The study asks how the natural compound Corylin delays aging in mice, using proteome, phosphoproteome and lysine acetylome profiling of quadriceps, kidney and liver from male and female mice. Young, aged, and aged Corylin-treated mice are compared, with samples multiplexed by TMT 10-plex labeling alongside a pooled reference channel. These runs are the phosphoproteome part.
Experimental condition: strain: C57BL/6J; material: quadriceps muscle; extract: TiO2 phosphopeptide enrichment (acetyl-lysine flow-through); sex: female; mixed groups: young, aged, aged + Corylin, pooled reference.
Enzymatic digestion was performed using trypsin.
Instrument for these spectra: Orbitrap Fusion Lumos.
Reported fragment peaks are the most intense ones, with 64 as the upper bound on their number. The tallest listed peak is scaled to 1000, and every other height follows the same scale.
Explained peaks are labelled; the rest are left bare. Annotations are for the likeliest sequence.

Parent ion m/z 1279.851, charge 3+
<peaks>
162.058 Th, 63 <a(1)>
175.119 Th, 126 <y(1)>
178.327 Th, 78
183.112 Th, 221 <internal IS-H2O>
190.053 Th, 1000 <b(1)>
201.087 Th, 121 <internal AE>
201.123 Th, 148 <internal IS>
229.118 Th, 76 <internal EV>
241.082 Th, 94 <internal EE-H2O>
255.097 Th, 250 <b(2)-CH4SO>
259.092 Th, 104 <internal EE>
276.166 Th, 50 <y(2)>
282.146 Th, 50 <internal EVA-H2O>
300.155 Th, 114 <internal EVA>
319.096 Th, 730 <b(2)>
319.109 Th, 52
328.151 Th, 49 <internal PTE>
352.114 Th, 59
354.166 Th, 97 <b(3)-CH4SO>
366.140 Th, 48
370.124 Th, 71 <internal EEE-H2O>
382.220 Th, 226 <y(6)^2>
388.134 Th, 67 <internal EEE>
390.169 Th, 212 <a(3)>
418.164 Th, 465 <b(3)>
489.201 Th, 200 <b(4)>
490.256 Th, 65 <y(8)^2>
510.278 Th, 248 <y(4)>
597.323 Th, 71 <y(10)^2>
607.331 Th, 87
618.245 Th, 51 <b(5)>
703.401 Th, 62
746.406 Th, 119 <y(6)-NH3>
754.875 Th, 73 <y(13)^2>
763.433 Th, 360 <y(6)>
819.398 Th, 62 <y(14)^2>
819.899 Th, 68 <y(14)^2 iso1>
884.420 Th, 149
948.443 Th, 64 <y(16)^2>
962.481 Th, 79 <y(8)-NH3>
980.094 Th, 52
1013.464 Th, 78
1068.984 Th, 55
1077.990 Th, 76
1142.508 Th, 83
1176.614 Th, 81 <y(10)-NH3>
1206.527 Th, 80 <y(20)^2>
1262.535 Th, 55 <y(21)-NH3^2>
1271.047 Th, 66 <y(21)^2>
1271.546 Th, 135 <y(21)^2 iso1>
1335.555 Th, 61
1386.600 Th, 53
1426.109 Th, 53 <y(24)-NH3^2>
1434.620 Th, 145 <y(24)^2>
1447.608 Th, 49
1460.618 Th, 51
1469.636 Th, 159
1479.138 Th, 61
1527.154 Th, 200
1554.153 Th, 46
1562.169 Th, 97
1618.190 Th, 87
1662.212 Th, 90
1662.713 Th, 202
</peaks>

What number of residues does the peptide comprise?
It has 32 residues.

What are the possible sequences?
* [Acetyl]-M[Oxidation]EVAEANS[Phospho]PTEEEEEEEEEGEETISEPRPHTR (firm, 98%)

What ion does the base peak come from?
The m/z 190.053 peak is b(1), meaning the first residue (M), charge 1+.

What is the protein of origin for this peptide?
BRISC and BRCA1-A complex member 1 (Babam1, Q3UI43), residues 1 to 32.